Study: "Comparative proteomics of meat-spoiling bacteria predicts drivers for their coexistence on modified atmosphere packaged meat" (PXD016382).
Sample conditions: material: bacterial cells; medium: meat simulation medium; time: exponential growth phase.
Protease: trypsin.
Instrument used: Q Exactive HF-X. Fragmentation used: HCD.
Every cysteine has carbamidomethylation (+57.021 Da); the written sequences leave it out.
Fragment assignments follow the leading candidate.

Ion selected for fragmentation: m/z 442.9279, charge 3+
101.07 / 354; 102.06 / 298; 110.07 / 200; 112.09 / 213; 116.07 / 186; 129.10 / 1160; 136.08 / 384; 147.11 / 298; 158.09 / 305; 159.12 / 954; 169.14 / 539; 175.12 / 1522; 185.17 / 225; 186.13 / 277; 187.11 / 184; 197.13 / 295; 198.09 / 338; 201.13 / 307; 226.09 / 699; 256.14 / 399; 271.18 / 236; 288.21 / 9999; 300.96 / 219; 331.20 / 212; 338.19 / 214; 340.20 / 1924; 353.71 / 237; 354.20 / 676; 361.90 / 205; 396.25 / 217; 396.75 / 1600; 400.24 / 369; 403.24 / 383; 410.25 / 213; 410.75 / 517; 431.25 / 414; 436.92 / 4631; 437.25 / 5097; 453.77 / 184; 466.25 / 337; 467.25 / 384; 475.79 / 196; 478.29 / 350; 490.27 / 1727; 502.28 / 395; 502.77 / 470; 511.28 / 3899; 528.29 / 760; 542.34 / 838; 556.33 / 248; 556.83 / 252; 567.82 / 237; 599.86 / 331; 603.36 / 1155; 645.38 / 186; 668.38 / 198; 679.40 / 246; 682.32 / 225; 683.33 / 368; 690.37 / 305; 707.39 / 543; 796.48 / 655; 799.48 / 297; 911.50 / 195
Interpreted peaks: a1 (101.07) | Imm-R-NH3 (112.09) | y1-NH3 (158.09) | PV-CO internal (169.14) | y1 (175.12) | PV internal (197.13) | LS internal (201.13) | b2-H2O (226.09) | b4-NH3^2 (256.14) | y2-NH3 (271.18) | y2 (288.21) | b6-H2O^2 (353.71) | b6-NH3^2 (354.20) | y9^3 (361.90) | y7^2 (400.24) | y3 (403.24) | b7-H2O^2 (410.25) | b7-NH3^2 (410.75) | precursor-H2O^3 (436.92) | precursor-NH3^3 (437.25) | b8-H2O^2 (453.77) | y8^2 (478.29) | y4 (490.27) | b9-H2O^2 (511.28) | y9^2 (542.34) | y10^2 (599.86) | y5 (603.36) | b6-NH3 (707.39) | y7 (799.48)
Rank 1: QDKRPVLSDIR
Est. probability: 0.99
Competing matches: -
Modifications: none
Chemical formula: C56H99N19O18
Theoretical neutral mass: 1325.7415 Da
Precursor mass error: +15.3 ppm
Share of listed intensity explained: 71%
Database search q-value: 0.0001
Precursor neutral mass: 1325.762 Da